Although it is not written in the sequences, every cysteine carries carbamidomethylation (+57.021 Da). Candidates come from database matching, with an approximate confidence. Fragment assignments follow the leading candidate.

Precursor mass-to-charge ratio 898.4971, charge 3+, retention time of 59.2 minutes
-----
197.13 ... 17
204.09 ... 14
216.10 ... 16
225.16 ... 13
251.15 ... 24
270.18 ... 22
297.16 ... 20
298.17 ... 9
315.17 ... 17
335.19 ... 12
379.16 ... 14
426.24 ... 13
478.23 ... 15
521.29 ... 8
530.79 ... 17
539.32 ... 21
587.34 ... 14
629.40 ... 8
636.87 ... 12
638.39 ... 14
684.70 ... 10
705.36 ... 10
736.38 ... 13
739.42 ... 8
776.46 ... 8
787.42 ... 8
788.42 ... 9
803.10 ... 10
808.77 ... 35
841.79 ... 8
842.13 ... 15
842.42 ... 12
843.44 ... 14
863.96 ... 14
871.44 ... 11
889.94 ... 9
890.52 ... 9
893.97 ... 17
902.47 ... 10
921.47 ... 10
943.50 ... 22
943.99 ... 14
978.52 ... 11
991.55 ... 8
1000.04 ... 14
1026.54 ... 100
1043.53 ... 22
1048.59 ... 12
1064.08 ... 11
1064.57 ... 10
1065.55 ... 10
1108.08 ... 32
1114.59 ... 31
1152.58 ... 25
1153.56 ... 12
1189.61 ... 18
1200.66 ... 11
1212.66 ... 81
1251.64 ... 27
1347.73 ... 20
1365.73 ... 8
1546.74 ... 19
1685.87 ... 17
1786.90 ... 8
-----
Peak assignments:
y(23)++: 1212.66
y(23)+++: 808.77
y(21)++: 1114.59
y(12): 1251.64
y(11): 1152.58
y(18)++: 943.50
b(3): 270.18
int(PVTQI): 539.32
int(QSV-H2O): 297.16
y(16): 1685.87
y(17)++: 893.97
int(QSV): 315.17
y(16)++: 843.44
int(PVTQIV): 638.39
y(19)++: 1000.04
y(7): 736.38
y(3): 335.19
y(20)++: 1064.08
y(9): 978.52
y(10): 1065.55
int(PVT): 298.17
y(5): 521.29
y(17): 1786.90
Rank 1: AVVPVTQIVTPSHIVSSELSQSVTSK
How sure: 99%
Theoretical neutral mass: 2692.4647 Da
Intensity explained: 42%
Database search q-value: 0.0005
Protein match: Ig-like domain-containing protein (PSYICH_LOCUS13317, A0A9P0D3B4)
Neutral mass: 2692.469 Da
Residues the ladder does not order: A1-V3, P4-V5, P11-I14, E18-L19, S20-Q21, S22-V23, T24-K26

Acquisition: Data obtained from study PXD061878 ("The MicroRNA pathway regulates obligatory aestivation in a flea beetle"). The biological material was derived from Psylliodes chrysocephalus. Recorded for this sample: material: whole body, adult females (pool of 4). Digestion: trypsin. The fragmentation method was HCD, and the measurements were made on Q Exactive.